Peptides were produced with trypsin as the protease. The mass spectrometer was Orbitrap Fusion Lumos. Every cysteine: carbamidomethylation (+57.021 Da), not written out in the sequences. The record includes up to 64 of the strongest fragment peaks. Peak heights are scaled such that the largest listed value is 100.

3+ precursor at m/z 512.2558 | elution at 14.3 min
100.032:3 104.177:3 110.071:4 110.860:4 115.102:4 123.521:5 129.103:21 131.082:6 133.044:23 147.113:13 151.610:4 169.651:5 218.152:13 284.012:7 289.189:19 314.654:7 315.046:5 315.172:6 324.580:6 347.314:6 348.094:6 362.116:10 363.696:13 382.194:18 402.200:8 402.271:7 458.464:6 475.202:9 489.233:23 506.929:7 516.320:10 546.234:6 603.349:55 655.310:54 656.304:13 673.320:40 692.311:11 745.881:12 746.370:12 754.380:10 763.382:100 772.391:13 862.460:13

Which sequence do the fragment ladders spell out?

Neutral mass 1533.746 Da (precursor m/z 512.2558, 3+).

y series, C-terminal residue first, counted from water plus a proton (19.018):
y1 147.113: +128.095 = K
y2 218.152: +71.039 = A
y3 289.189: +71.037 = A
y4 402.271: +113.082 = L/I
y5 516.320: +114.049 = N
y6 603.349: +87.029 = S
y7 763.382: +160.033 = C(+57.02)
y8 862.460: +99.078 = V
Remainder from the last y ion to MH+: 672.29 = a gap that this step does not resolve

The b ions, taken from the N-terminus, build up from a proton (1.007):
b ion 402.200: +401.193 = a gap that this step does not resolve
b ion 489.233: +87.033 = S
b ion 673.320: +184.087 = maybe P + S; order not shown
b ion 772.391: +99.071 = V

Reading, N- to C-terminus: (401.193 Da)S(184.087 Da)VCSNLAAK (unresolved stretches are given as masses). Leu and Ile weigh the same, so both are written L.

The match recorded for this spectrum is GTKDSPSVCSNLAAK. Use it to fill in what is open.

GTKD weighs 401.191, for the gap of 401.193.
PS weighs 184.085, for the gap of 184.087.
Total: 1533.746 Da calculated, 1533.746 Da from the precursor.

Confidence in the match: 0.99
Explained peaks: 129.10 -> y(1)-H2O; 131.08 -> a(2); 133.04 -> imm. C(cam); 147.11 -> y(1); 218.15 -> y(2); 289.19 -> y(3); 362.12 -> CSN internal; 382.19 -> y(7) 2+; 402.20 -> b(4); 402.27 -> y(4); 475.20 -> CSNL internal; 489.23 -> b(5); 516.32 -> y(5); 603.35 -> y(6); 655.31 -> b(7)-H2O; 673.32 -> b(7); 754.38 -> b(8)-H2O; 763.38 -> y(7); 772.39 -> b(8); 862.46 -> y(8)